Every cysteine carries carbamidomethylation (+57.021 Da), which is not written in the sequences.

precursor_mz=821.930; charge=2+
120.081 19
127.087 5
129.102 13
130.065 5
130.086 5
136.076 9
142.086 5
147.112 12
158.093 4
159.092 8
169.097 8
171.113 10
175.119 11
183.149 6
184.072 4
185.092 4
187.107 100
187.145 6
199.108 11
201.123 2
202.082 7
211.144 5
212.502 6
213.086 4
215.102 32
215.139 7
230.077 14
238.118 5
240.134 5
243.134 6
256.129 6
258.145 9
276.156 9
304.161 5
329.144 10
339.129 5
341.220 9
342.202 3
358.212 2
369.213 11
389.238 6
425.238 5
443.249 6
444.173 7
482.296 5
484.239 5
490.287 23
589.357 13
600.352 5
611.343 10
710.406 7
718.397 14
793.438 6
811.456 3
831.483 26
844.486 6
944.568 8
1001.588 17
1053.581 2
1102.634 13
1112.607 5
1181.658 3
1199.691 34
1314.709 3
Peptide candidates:
  DVNDPTGILEVTLEK, firm, 99%
Modified residues: none
Molecular formula: C71H119N17O27
Calculated monoisotopic mass: 1641.8461 Da
Residues whose order the peaks leave open: D1-V2
Interpreted peaks: 129.10 (y1-H2O), 130.09 (y1-NH3), 147.11 (y1), 171.11 (int. GI), 185.09 (int. DP-CO), 187.11 (a2), 187.15 (int. TL-CO), 199.11 (int. PT), 201.12 (int. VT), 202.08 (int. ND-CO), 213.09 (int. DP), 215.10 (b2), 215.14 (int. TL), 230.08 (int. ND), 238.12 (int. PTG-H2O), 243.13 (int. LE), 256.13 (int. PTG), 258.15 (y2-H2O), 276.16 (y2), 329.14 (b3), 342.20 (int. LEV), 369.21 (int. PTGI), 389.24 (y3), 443.25 (int. LEVT), 444.17 (b4), 482.30 (int. PTGIL), 490.29 (y4), 589.36 (y5), 600.35 (y11++), 611.34 (int. PTGILE), 718.40 (y6), 831.48 (y7), 944.57 (y8), 1001.59 (y9), 1102.63 (y10), 1199.69 (y11), 1314.71 (y12)

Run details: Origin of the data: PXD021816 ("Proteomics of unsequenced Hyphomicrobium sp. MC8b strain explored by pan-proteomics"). The specimen is from Hyphomicrobium sp. MC8b. Sample conditions: strain: MC8b; material: cells; medium: mineral minimal medium; time: exponential phase; genome: PRJEB40967. Digested with trypsin. Spectrometer: Q Exactive HF.